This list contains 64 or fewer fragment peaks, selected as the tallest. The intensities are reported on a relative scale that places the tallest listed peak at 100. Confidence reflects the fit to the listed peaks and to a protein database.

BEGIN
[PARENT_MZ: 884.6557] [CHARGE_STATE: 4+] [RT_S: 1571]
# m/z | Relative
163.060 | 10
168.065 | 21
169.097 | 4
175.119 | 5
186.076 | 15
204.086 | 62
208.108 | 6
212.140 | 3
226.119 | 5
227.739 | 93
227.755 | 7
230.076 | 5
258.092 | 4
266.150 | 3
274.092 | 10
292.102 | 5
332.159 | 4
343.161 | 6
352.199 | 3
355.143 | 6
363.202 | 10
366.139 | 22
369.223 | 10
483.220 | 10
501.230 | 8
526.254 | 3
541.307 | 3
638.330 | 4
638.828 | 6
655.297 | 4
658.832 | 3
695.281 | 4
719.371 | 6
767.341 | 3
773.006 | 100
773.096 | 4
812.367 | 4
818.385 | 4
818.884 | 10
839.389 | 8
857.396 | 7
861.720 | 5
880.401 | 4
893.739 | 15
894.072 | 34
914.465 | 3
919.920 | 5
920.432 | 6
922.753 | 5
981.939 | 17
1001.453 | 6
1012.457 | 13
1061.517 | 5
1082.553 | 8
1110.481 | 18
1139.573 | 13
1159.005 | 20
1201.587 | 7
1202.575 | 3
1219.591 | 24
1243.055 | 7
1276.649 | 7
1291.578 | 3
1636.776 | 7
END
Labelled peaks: y(1) (175.119) | y(3) (369.223) | y(5) (541.307) | y(9) (914.465) | y(11) (1082.553) | y(12) (1139.573) | y(13) (1276.649) | y(13) 2+ (638.828) | y(19) 2+ (981.939) | y(21) 2+ (1110.481) | y(22) 2+ (1159.005) | y(22) 3+ (773.006) | y(24) 2+ (1243.055) | y(25) 2+ (1291.578) | y(26) 3+ (893.739) | y(27) 3+ (922.753) | y(30) 3+ (1012.457) | b(4) (343.161) | b(6) (501.230) | b(10) (857.396) | b(14) (1219.591) | y(3)-NH3 (352.199) | b(6)-H2O (483.220) | b(10)-H2O (839.389) | b(14)-H2O (1201.587) | precursor-NH3 4+ (880.401) | PA internal (169.097) | PQ internal (226.119) | PC(cam) internal (258.092) | PPA internal (266.150) | PPC(cam) internal (355.143) | PPPA internal (363.202) | PPC(cam)PQD internal (695.281) | y(26) 3+ 13C (894.072)
Peptide call: GTPSGTPATSPPPAPPC(cam)PQDDC(cam)AHGPASQASATPPR
Chance of being right: 0.90
Calculated mass: 3534.5892 Da
Error: +1.3 ppm
Intensity explained: 54%
Measured neutral mass: 3534.594 Da

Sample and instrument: The proteins were cleaved with trypsin. How were the ions fragmented? By HCD.